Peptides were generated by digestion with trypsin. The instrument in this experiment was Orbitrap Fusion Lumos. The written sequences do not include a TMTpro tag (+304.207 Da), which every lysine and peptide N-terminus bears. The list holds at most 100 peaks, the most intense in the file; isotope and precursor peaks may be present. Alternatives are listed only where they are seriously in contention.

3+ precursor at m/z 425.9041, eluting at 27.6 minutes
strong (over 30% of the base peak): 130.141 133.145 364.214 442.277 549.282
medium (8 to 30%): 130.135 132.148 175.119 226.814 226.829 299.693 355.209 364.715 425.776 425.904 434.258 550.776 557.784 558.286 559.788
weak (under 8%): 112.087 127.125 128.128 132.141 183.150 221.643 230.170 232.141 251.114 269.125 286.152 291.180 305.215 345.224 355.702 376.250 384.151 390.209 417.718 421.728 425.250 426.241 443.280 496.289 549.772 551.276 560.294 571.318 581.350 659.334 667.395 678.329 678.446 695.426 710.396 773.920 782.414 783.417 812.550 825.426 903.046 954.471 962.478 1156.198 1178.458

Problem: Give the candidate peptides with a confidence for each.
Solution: EDERPIGR
ID confidence: almost certain, 99%

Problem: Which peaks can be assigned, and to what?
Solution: [(175.119, "y1"), (232.141, "y2"), (345.224, "y3"), (442.277, "y4"), (221.643, "y4(2+)"), (299.693, "y5(2+)"), (364.214, "y6(2+)"), (421.728, "y7(2+)"), (434.258, "b1"), (549.282, "b2"), (678.329, "b3"), (417.718, "b4(2+)"), (581.350, "y5-NH3"), (291.180, "y5-NH3(2+)"), (710.396, "y6-NH3"), (355.209, "y6-H2O(2+)"), (355.702, "y6-NH3(2+)"), (825.426, "y7-NH3"), (425.904, "p(3+)"), (286.152, "int ER"), (496.289, "int ERPI"), (112.087, "imm R-NH3"), (305.215, "cleaved tag"), (127.125, "reporter ion"), (128.128, "reporter ion"), (130.135, "reporter ion"), (130.141, "reporter ion"), (132.141, "reporter ion"), (132.148, "reporter ion"), (133.145, "reporter ion"), (364.715, "y6(2+) 13C"), (426.241, "p(3+) 13C"), (443.280, "y4 13C")]

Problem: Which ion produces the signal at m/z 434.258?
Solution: m/z 434.258, ion b1, the first residue (E), charge 1+.